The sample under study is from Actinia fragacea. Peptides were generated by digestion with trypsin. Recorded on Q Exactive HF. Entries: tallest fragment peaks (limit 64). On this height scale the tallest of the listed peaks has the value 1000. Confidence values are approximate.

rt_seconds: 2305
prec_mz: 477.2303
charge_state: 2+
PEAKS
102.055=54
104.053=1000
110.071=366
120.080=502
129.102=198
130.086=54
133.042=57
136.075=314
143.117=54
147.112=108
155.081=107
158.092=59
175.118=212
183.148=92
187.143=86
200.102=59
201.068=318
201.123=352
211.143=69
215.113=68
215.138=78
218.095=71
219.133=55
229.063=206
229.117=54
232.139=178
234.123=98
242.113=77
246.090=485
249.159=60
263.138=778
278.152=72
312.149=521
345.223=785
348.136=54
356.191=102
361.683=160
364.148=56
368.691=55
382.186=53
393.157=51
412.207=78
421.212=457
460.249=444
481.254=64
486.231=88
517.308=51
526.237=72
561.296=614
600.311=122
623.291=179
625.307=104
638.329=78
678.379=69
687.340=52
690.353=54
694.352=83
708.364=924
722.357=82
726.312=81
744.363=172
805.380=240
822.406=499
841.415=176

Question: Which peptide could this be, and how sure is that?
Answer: MNFTDIGR (0.99)

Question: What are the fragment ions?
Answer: 175.12 -> y1; 232.14 -> y2; 345.22 -> y3; 460.25 -> y4; 561.30 -> y5; 708.36 -> y6; 822.41 -> y7; 246.09 -> b2; 393.16 -> b3; 158.09 -> y1-NH3; 215.11 -> y2-NH3; 690.35 -> y6-H2O; 805.38 -> y7-NH3; 229.06 -> b2-NH3; 218.10 -> a2; 201.12 -> internal DI-CO; 229.12 -> internal DI; 364.15 -> internal FTD; 104.05 -> imm M; 120.08 -> imm F

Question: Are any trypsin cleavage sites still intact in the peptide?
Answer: None present.

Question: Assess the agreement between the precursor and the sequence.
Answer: Error +2.5 ppm vs. calculated m/z 477.2291.

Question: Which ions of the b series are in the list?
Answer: b2 and b3.

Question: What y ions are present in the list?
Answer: y1, y2, y3, y4, y5, y6 and y7.